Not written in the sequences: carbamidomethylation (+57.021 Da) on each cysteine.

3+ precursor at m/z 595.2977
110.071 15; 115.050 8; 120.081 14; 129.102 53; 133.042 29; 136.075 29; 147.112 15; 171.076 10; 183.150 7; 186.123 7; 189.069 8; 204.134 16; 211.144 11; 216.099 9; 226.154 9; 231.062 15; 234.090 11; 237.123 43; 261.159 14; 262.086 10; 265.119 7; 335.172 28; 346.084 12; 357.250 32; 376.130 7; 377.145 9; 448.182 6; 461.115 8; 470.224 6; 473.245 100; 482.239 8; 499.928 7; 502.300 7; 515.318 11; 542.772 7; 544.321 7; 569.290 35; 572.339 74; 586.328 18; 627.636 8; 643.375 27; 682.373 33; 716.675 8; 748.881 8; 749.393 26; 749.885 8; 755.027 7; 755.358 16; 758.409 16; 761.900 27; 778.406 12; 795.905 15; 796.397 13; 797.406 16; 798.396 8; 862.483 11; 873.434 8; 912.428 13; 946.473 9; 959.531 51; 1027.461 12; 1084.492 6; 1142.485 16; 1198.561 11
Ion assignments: {"y4": 473.245, "y4^2+": 237.123, "y5 +I": 586.328, "y6 +Y": 749.393, "y7 +L": 862.483, "y8 +P": 959.531, "y9^2+ +K": 544.321, "y13^2+": 761.900, "b2 +CT": 262.086, "b3 +N": 376.130, "b10": 1198.561, "b14-H2O^2+": 796.397, "a1": 133.042, "a2": 234.090, "internal-YKPL": 502.300, "Imm-Y": 136.075}
Top hit: CTNTGYKPLYIPSNR [very high, 99%]
Molecular formula: C78H122N22O24S | Theoretical neutral mass: 1782.8723 Da | Error: -0.6 ppm | Matched intensity: 36% | Bond coverage: 8 of 14 | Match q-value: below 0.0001 | From protein: Glucosidase 2 subunit beta (PRKCSH, P14314) | Protein positions: 77-91 | Neutral mass: 1782.871 Da | Order taken from the database: C1-T2, T4-Y6, P12-R15

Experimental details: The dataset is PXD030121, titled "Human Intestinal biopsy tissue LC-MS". The sample was sourced from Homo sapiens. The sample: material: colon biopsy tissue; clinical group: severe ulcerative colitis; treatment: none (no infliximab history). Proteins were proteolysed with trypsin. Spectra from Orbitrap Exploris 480, fragmentation method HCD.